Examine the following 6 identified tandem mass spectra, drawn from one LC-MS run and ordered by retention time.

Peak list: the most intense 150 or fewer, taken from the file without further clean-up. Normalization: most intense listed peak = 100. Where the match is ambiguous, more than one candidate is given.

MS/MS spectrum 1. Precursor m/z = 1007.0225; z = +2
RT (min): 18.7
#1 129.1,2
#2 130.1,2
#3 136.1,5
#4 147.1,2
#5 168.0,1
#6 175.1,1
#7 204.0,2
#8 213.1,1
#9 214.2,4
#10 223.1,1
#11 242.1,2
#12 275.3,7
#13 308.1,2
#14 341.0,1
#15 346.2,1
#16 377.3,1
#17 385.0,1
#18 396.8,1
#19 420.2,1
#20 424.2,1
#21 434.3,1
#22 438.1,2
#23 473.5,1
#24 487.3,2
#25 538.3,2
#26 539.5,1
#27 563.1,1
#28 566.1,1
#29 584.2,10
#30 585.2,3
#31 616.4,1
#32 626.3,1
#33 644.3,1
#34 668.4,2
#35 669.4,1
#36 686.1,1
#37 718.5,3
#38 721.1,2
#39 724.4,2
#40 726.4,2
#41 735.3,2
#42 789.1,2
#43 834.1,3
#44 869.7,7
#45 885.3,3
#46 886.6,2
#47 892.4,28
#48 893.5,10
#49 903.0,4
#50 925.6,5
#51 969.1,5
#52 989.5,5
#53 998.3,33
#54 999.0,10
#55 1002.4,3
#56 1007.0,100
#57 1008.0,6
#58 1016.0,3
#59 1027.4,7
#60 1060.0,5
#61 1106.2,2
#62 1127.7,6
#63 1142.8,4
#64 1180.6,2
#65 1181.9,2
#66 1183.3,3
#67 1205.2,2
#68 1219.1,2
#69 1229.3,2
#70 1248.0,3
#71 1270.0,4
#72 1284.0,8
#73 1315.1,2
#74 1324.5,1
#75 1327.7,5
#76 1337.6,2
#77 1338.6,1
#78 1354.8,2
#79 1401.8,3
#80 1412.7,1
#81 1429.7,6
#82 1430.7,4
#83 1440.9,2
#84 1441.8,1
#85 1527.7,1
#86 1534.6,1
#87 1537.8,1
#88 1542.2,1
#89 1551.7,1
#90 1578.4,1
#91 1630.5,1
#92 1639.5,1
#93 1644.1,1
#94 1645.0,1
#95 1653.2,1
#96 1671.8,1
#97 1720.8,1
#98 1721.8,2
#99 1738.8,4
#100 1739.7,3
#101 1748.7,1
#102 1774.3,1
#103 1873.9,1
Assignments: 147.1: y1; 275.3: y2; 487.3: y4; 584.2: y5; 1127.7: y9; 1327.7: y11; 1440.9: y12; 721.1: y12²⁺; 242.1: b2; 1429.7: b12; 1738.8: b15; 129.1: y1-H2O; 1551.7: y13-H2O; 668.4: b6-H2O; 1412.7: b12-NH3; 1720.8: b15-H2O; 1721.8: b15-NH3; 214.2: a2; 1401.8: a12; 998.3: prec-H2O²⁺; 999.0: prec-NH3²⁺; 136.1: imm Y; 585.2: y5 iso1; 1430.7: b12 iso1; 1441.8: y12 iso1; 1739.7: b15 iso1
Candidate peptides:
1. QITTELAEHRSYPPDKK (prob. 99%)
Matched intensity: 29%
Bonds covered: 8 of 16

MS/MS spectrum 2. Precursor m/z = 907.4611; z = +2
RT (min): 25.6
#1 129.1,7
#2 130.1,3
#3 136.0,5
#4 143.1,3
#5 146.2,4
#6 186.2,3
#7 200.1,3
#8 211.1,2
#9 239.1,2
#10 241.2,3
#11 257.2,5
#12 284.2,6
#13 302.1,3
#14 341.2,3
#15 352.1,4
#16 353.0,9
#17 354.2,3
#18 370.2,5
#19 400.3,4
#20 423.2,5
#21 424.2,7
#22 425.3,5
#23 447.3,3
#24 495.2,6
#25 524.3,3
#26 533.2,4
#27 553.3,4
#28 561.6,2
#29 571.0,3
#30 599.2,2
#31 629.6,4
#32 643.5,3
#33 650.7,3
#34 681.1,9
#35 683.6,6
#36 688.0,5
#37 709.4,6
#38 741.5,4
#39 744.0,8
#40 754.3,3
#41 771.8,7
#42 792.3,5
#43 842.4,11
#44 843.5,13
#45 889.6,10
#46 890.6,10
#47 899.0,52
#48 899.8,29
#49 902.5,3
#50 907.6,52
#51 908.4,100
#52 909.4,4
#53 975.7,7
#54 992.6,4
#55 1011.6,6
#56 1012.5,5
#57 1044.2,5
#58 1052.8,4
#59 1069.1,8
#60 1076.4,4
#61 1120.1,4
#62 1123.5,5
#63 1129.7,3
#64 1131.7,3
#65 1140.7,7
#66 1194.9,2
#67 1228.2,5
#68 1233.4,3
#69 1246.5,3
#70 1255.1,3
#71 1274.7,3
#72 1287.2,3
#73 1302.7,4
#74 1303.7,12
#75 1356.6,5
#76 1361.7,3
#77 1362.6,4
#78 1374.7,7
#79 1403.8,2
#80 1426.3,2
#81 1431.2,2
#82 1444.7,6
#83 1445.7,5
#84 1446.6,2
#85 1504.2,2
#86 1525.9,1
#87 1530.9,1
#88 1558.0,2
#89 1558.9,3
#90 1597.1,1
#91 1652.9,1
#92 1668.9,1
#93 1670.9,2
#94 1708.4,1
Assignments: 284.2: y2; 553.3: y4; 1011.6: y8; 1302.7: y10; 1444.7: y12; 1558.0: y13; 843.5: y14²⁺; 257.2: b2; 370.2: b3; 709.4: b12²⁺; 1530.9: b13; 129.1: y1-H2O; 1356.6: y11-NH3; 1668.9: y14-NH3; 239.1: b2-H2O; 352.1: b3-H2O; 423.2: b4-H2O; 424.2: b4-NH3; 495.2: b5-NH3; 136.0: imm Y; 1012.5: y8 iso1; 1445.7: y12 iso1
Candidate peptides:
1. QQLAAYQEEAERLHK (prob. 99%)
Matched intensity: 18%
Bonds covered: 8 of 14

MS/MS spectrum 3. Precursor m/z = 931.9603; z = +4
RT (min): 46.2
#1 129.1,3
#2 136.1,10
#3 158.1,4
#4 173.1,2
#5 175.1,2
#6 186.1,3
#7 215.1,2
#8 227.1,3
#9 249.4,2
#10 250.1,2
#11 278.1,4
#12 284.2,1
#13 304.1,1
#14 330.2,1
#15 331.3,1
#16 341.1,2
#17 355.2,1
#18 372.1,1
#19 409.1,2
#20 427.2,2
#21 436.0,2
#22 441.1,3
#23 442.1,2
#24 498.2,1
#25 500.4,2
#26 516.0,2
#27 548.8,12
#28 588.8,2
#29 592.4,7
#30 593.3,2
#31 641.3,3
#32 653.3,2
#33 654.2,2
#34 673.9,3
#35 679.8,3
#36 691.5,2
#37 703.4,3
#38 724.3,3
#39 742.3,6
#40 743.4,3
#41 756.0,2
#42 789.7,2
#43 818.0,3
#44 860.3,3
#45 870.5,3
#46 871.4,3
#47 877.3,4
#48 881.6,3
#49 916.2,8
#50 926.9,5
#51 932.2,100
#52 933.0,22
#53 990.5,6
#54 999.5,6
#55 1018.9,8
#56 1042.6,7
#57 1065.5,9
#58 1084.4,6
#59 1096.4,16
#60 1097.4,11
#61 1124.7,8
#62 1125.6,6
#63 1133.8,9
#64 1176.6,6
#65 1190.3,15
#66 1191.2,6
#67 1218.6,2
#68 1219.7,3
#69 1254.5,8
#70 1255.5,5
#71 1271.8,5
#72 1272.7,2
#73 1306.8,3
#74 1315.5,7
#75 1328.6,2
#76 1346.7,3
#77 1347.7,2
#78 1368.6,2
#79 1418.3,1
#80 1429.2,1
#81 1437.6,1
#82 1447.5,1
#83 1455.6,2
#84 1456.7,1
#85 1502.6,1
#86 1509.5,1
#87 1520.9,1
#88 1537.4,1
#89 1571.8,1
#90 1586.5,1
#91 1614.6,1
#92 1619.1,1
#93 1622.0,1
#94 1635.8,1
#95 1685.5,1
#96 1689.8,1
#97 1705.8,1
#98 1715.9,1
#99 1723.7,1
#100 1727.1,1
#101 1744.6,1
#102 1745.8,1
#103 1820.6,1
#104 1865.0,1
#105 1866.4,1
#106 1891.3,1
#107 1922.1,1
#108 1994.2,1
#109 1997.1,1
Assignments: 175.1: y1; 304.1: y2; 441.1: y3; 641.3: y5; 742.3: y6; 372.1: y6²⁺; 870.5: y7; 436.0: y7²⁺; 999.5: y8; 500.4: y8²⁺; 1096.4: y9; 548.8: y9²⁺; 592.4: y10²⁺; 1346.7: y11; 673.9: y11²⁺; 1745.8: y15; 516.0: b5; 653.3: b6; 1254.5: b11; 990.5: b17²⁺; 703.4: b18³⁺; 1133.8: b20²⁺; 756.0: b20³⁺; 1190.3: b21²⁺; 1271.8: b22²⁺; 1315.5: b23²⁺; 1586.5: b28²⁺; 158.1: y1-NH3; 724.3: y6-H2O; 1328.6: y11-H2O; 284.2: b3-H2O; 498.2: b5-H2O; 1124.7: b20-H2O²⁺; 136.1: imm Y; 743.4: y6 iso1; 1097.4: y9 iso1; 1255.5: b11 iso1; 1347.7: y11 iso1
Candidate peptides:
1. VSDTIHPNNYLIRTEPEQGTLYSPEQTSLHER (prob. 99%)
Matched intensity: 40%
Bonds covered: 17 of 31

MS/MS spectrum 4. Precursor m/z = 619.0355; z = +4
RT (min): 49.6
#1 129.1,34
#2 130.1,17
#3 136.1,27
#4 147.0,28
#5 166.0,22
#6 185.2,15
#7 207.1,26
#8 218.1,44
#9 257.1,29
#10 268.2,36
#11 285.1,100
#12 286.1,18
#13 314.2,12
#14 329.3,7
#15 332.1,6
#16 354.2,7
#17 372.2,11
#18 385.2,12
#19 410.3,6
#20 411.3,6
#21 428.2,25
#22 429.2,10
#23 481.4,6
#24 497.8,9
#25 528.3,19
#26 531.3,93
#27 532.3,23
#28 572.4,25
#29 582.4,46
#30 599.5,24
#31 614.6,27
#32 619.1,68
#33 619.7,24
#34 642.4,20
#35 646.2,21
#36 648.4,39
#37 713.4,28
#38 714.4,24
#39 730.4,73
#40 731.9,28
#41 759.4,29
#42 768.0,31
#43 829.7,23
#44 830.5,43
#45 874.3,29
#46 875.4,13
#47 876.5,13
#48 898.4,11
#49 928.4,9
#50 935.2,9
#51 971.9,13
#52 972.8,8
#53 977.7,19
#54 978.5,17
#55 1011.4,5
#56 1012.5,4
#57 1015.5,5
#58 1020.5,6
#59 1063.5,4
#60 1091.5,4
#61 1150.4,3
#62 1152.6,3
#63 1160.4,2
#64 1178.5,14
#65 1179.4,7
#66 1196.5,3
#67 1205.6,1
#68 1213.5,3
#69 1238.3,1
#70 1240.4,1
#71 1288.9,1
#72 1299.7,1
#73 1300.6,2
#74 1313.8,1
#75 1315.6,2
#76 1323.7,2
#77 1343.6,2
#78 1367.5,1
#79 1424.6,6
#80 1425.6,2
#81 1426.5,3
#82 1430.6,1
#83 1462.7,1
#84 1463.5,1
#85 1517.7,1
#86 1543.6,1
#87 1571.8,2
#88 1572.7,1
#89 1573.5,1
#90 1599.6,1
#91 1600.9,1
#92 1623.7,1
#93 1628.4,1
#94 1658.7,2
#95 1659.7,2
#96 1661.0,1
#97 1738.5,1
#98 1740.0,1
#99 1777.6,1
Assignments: 147.0: y1; 218.1: y2; 531.3: y5; 646.2: y6; 759.4: y7; 874.3: y8; 1011.4: y9; 977.7: y17²⁺; 730.4: y19³⁺; 285.1: b2; 372.2: b3; 1152.6: b10; 385.2: b10³⁺; 731.9: b12²⁺; 572.4: b14³⁺; 971.9: b16²⁺; 648.4: b16³⁺; 129.1: y1-H2O; 329.3: y3-H2O; 354.2: b3-H2O; 257.1: a2; 614.6: prec-H2O⁴⁺; 136.1: imm Y; 532.3: y5 iso1; 875.4: y8 iso1; 1012.5: y9 iso1
Candidate peptides:
1. FHSFGYAARDFYHDLDPSEAK (prob. 99%)
Matched intensity: 51%
Bonds covered: 11 of 20

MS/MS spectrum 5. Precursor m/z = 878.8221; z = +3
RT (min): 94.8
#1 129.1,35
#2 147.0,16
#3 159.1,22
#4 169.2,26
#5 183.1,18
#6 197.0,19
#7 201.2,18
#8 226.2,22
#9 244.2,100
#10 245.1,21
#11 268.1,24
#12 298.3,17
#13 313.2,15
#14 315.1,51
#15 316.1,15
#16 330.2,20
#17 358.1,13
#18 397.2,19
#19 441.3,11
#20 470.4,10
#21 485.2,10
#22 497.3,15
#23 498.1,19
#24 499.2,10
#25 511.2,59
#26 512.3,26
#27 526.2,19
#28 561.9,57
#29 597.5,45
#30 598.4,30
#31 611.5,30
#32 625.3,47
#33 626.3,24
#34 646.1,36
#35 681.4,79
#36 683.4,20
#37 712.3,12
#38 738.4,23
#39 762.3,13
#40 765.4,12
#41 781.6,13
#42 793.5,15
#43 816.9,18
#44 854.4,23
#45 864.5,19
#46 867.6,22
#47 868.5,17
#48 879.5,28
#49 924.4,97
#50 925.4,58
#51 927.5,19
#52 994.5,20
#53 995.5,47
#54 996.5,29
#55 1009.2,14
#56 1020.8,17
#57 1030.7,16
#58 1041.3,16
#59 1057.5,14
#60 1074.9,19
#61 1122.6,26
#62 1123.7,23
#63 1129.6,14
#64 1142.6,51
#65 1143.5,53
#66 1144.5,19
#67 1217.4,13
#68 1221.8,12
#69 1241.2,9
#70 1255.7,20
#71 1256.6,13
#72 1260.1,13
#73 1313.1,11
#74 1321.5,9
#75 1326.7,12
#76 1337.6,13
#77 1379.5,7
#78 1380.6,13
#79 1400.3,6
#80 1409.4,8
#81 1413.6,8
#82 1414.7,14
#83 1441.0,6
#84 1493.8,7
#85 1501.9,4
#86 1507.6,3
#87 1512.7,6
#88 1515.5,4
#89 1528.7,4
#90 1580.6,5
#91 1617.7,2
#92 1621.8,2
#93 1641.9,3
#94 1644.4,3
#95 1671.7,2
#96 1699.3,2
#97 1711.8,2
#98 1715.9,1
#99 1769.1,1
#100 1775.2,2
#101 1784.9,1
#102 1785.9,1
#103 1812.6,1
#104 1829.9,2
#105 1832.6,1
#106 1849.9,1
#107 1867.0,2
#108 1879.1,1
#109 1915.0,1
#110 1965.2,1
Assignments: 147.0: y1; 244.2: y2; 315.1: y3; 511.2: y5; 625.3: y6; 738.4: y7; 924.4: y9; 995.5: y10; 1142.6: y11; 1255.7: y12; 1326.7: y13; 1413.6: y14; 1512.7: y15; 1641.9: y16; 313.2: b3; 441.3: b4; 597.5: b6; 793.5: b8; 864.5: b9; 497.3: b10²⁺; 1122.6: b11; 561.9: b11²⁺; 611.5: b12²⁺; 1379.5: b14; 129.1: y1-H2O; 226.2: y2-H2O; 646.1: b13-H2O²⁺; 681.4: b14-H2O²⁺; 397.2: y4-NH3 or b8²⁺; 498.1: b5 or y10²⁺; 512.3: y5 iso1; 626.3: y6 iso1; 925.4: y9 iso1; 996.5: y10 iso1; 1123.7: b11 iso1; 1256.6: y12 iso1
Candidate peptides:
1. LQAKGVPVAEEVSALFAGELNPVAPK (prob. 99%)
Matched intensity: 57%
Bonds covered: 19 of 25

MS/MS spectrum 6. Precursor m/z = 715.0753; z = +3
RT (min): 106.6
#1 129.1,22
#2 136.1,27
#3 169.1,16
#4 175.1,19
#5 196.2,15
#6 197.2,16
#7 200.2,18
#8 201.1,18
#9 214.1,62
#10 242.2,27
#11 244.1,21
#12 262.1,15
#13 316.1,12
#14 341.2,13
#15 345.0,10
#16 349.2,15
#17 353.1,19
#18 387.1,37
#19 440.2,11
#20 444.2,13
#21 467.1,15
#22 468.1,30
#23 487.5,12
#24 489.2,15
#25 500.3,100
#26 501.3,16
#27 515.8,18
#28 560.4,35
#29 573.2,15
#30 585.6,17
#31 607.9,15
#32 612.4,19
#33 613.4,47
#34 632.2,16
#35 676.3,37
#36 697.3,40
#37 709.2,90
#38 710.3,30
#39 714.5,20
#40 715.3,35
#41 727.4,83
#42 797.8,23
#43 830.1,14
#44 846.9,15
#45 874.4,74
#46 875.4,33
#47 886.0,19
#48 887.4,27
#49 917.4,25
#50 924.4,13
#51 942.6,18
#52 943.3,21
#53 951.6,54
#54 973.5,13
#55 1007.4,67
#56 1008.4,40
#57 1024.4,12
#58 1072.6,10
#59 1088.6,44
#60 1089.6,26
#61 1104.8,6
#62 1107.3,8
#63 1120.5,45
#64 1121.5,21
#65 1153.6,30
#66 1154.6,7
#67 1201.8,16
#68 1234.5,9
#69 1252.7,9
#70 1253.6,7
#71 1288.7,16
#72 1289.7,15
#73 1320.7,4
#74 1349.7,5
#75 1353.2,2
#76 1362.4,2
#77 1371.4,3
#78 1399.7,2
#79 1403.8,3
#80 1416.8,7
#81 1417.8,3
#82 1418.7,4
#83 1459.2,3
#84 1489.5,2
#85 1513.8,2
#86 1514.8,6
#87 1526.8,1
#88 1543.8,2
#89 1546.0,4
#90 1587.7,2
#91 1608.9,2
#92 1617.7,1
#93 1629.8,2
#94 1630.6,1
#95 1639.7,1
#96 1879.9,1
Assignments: 175.1: y1; 387.1: y3; 500.3: y4; 613.4: y5; 727.4: y6; 874.4: y7; 973.5: y8; 487.5: y8²⁺; 1088.6: y9; 1201.8: y10; 1288.7: y11; 1546.0: y13; 830.1: y14²⁺; 887.4: y15²⁺; 951.6: y16²⁺; 242.2: b2; 353.1: b3-NH3; 468.1: b4-NH3; 924.4: b8-H2O; 214.1: a2; 467.1: b4-H2O or y12-H2O³⁺; 942.6: b8 or y16-H2O²⁺; 501.3: y4 iso1; 875.4: y7 iso1; 1089.6: y9 iso1; 1289.7: y11 iso1
Candidate peptides:
1. QIQDLEKSLDVFNIILVR (prob. 99%)
Matched intensity: 44%
Bonds covered: 14 of 17

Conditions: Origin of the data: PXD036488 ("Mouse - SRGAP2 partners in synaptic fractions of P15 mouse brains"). The biological material was derived from Mus musculus. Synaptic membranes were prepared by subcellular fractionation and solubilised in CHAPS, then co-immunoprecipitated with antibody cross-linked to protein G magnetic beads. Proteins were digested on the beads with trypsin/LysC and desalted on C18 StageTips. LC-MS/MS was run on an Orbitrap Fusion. Digestion enzyme: trypsin. Instrument and fragmentation method: Orbitrap Fusion, HCD. Low-resolution MS/MS; allow 0.5 m/z on fragment masses.